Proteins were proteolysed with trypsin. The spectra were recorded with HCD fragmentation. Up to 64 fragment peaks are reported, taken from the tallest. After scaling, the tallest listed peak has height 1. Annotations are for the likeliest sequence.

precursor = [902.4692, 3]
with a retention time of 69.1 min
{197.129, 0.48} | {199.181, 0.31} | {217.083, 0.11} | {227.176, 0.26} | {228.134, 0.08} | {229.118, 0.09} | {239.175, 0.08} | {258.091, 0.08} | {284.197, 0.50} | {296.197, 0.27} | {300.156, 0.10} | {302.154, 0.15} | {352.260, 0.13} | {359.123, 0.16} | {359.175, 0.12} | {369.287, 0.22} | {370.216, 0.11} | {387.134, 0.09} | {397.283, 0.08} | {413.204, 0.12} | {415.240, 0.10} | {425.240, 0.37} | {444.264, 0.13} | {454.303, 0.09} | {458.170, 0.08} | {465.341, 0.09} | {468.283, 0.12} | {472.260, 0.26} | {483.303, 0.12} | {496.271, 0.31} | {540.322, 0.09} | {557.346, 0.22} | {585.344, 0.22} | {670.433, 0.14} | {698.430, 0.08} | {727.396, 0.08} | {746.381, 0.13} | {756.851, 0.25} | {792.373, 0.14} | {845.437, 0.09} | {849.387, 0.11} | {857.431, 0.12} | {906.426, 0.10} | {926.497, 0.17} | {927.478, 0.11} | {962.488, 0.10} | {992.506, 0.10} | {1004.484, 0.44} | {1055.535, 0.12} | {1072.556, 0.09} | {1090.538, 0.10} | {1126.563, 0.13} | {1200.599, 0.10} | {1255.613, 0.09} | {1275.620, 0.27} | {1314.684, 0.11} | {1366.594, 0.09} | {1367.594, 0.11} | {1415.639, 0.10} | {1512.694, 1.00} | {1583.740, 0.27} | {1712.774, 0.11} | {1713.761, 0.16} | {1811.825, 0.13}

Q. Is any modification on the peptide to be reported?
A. Yes. Modification entry: carbamidomethylation on C14 and carbamidomethylation on C20.

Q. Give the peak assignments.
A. y6 = 727.396, y8 = 926.497, y9 = 1055.535, y10 = 1126.563, y11 = 1255.613, y12 = 1415.639, y13 = 1512.694, y13(2+) = 756.851, y14 = 1583.740, y14(2+) = 792.373, y15 = 1712.774, y16 = 1811.825, y16(2+) = 906.426, y18(2+) = 1004.484, b2 = 227.176, b3 = 284.197, b4 = 397.283, b6 = 585.344, b7 = 698.430, a2 = 199.181, a4 = 369.287, a6 = 557.346, a7 = 670.433, int PV = 197.129, int VE = 229.118, int PC(+57.02) = 258.091, int PVV = 296.197, int VEA = 300.156, int GLM = 302.154, int GLMG = 359.175, int PC(+57.02)E = 387.134, int LGLM = 415.240, int PVVE = 425.240, int EAPC(+57.02) = 458.170

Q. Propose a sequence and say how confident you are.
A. LLGLMGIPVVEAPC(+57.02)EAEAQC(+57.02)AHLVK
Confidence in the match: confident

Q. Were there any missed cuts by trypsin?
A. The peptide contains none.

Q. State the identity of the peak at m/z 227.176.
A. m/z 227.176 = b2; the first 2 residues (LL), charge 1+.

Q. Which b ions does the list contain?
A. b2, b3, b4, b6 and b7.